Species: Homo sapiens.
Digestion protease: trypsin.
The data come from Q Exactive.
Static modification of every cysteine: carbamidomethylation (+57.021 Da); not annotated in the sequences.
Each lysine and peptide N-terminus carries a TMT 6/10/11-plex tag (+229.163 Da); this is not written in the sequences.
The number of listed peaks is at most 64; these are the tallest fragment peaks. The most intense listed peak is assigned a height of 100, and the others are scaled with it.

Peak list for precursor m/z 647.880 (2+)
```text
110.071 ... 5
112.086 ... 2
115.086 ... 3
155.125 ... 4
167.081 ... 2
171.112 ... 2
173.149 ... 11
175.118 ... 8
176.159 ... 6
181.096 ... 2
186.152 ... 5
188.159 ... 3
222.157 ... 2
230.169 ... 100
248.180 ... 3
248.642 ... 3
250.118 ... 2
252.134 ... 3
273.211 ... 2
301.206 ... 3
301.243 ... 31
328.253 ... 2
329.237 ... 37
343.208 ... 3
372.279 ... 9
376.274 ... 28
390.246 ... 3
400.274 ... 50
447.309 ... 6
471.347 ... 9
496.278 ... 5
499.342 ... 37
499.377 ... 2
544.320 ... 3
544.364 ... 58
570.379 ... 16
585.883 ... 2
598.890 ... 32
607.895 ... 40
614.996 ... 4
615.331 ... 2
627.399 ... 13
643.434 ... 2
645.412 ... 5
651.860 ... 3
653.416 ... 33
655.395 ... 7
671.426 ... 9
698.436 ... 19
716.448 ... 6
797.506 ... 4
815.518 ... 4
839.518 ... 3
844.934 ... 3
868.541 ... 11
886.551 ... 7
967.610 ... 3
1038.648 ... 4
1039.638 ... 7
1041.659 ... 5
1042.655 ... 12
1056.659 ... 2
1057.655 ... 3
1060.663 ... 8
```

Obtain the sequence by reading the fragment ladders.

Taking the precursor at m/z 647.880 with its charge of 2+, we get a neutral mass of 1293.745 Da.

y ladder (C-terminus first), start = water + proton (19.018):
y1 376.274: +357.256 = K(+229.16)
y2 447.309: +71.035 = A
y3 544.364: +97.055 = P
The last y ion falls 750.39 short of MH+, which corresponds to a gap of unknown composition

From the N-terminus, the b series, with one proton (1.007) as its origin:
b1 329.237: +328.230 = V with the terminal +229.16
b2 400.274: +71.037 = A
b3 499.342: +99.068 = V
b4 570.379: +71.037 = A

From b 570.379, y 544.364 and the neutral mass: 181.02 = T(+79.97)

Match = VAVAT[Phospho]PAK, mass (calc.) = 1293.746 Da.

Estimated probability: 0.99
Fragment matches: 376.274 [y(1) +K], 447.309 [y(2) +A], 544.364 [y(3) +P], 329.237 [b(1) +V], 400.274 [b(2) +A], 499.342 [b(3) +V], 570.379 [b(4) +A], 627.399 [y(4)-98], 698.436 [y(5)-98], 797.506 [y(6)-98], 868.541 [y(7)-98], 653.416 [b(5)-98], 301.243 [a(1)], 372.279 [a(2)], 471.347 [a(3)], 598.890 [precursor-98^2+], 171.112 [internal-AV], 230.169 [intact tag]